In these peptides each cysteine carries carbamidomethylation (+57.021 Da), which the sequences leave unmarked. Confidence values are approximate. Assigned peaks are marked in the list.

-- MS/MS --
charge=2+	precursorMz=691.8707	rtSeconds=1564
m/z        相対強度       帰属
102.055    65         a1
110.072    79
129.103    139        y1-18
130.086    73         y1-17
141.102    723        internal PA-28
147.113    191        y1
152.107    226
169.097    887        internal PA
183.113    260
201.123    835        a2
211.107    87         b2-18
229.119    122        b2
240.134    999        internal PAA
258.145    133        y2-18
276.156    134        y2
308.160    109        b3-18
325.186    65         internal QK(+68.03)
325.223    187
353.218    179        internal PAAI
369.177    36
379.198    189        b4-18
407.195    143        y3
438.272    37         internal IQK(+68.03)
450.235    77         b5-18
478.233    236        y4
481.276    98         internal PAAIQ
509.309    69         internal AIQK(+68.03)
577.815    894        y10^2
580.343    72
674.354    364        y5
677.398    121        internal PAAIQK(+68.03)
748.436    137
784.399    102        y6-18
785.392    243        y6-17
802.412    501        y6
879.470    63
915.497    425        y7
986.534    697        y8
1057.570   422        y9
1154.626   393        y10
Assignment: EVPAAIQK(+68.03)AMEK - 99%
Modified residues: crotonylation on K8
Formula: C61H103N15O19S
Share of listed intensity explained: 90%
Taxon: Escherichia coli
Precursor neutral mass: 1381.727 Da

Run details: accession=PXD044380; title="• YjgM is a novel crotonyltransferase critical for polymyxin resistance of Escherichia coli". Biological source: Escherichia coli. Recorded for this sample: material: whole-cell protein; genotype: wild type; extract: crotonyl-lysine peptide enrichment. The peptides come from proteins digested with trypsin. Tandem mass spectra were obtained on Q Exactive by means of HCD fragmentation.